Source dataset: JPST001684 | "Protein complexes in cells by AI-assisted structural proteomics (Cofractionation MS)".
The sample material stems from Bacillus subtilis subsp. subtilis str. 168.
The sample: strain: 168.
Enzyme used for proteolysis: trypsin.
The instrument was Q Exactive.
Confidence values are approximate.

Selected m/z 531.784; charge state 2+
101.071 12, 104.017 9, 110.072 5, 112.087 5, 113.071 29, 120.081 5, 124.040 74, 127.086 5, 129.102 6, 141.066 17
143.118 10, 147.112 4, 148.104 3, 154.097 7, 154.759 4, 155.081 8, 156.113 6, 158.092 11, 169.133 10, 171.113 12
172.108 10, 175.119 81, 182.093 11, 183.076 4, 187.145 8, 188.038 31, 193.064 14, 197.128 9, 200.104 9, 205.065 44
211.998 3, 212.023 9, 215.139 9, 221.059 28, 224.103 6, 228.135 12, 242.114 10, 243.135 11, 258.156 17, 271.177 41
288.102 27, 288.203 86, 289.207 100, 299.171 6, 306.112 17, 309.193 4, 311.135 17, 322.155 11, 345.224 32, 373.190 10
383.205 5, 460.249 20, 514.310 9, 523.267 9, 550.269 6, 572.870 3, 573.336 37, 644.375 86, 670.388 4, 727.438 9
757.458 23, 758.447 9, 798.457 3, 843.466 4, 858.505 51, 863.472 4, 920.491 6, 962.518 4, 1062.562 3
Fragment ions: [(112.09, "imm R-NH3"), (141.07, "b2-CH4SO"), (158.09, "y1-NH3"), (175.12, "y1"), (205.07, "b2"), (242.11, "b3-CH4SO"), (288.10, "b3-H2O"), (306.11, "b3"), (345.22, "y3"), (460.25, "y4"), (523.27, "prec-NH3++"), (573.34, "y5"), (644.38, "y6"), (757.46, "y7"), (858.51, "y8"), (1062.56, "prec")]
Sequences that fit:
1) GM[+15.9949]TLAIDAVR, probability 99%
Modified residues: oxidation on M2
Chemical formula: C44H79N13O15S
Matched intensity: 39%
Bond coverage: 7 of 9
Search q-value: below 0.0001
Taxon: Bacillus subtilis
Neutral mass: 1061.553 Da
Order taken from the database: G1-M2, A8-V9